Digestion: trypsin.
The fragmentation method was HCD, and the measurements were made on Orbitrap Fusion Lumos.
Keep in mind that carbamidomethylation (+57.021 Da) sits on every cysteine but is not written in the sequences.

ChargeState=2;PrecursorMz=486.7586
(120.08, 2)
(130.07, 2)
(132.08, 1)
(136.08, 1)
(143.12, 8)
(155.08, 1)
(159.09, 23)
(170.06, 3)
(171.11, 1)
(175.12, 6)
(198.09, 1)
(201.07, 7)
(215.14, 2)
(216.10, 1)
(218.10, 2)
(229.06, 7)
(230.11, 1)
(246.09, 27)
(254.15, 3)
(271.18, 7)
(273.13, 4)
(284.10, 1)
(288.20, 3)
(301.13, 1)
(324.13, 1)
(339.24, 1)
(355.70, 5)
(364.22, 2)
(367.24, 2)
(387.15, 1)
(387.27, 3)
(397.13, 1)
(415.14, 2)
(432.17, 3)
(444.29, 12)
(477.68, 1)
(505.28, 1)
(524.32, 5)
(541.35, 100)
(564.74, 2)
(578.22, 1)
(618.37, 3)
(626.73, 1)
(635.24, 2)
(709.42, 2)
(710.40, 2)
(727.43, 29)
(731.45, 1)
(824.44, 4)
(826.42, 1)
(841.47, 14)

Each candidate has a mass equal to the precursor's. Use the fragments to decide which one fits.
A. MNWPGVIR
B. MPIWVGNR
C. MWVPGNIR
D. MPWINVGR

A
Matches (b and y ions) = 11 for A, 2 for B, 3 for C and 2 for D.

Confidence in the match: almost certain
Peak annotations:
y1: 175.12
y2: 288.20
y3: 387.27
y4: 444.29
y5: 541.35
y5²⁺: 271.18
y6: 727.43
y6²⁺: 364.22
y7: 841.47
b2: 246.09
b3: 432.17
y5-NH3: 524.32
y6-NH3: 710.40
y6-NH3²⁺: 355.70
y7-NH3: 824.44
b2-NH3: 229.06
b3-NH3: 415.14
a2: 218.10
internal PG: 155.08
internal PGV: 254.15
internal NW-CO: 273.13
internal NW: 301.13
internal PGVI: 367.24
imm(W): 159.09